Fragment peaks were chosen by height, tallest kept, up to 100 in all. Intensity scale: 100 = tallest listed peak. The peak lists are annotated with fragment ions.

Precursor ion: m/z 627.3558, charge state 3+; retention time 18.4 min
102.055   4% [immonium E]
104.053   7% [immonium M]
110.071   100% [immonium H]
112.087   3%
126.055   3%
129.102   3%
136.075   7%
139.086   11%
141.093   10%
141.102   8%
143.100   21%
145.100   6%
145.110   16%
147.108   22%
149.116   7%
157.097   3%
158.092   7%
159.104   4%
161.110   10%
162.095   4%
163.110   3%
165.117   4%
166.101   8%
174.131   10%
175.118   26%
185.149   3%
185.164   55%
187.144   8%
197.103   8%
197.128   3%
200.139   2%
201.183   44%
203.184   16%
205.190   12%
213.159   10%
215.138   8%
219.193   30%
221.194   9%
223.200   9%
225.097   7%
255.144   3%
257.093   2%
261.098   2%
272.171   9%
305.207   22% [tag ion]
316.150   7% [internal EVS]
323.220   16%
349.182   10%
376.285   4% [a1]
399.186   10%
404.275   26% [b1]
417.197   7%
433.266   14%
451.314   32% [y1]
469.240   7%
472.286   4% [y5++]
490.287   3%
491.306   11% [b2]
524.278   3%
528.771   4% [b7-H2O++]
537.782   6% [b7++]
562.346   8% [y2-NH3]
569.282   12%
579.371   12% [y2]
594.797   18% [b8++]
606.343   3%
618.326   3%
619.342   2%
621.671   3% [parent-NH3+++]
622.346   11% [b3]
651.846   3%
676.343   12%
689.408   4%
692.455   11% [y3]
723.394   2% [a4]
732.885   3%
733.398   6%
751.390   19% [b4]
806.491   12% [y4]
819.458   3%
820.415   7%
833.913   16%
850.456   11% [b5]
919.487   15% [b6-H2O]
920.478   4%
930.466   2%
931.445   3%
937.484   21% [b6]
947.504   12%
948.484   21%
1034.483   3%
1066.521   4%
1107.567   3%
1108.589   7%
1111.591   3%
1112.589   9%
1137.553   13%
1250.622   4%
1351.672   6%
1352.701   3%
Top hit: [iTRAQ8plex]-VSMEVSHNLQK[iTRAQ8plex]
Certainty: 99%
Calculated monoisotopic mass: 1879.0447 Da | Precursor mass error: +0.5 ppm | Protein's organism: Ctenopharyngodon idella | Observed mass: 1879.046 Da

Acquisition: Digestion was done with trypsin. The experiment used Q Exactive as its mass spectrometer.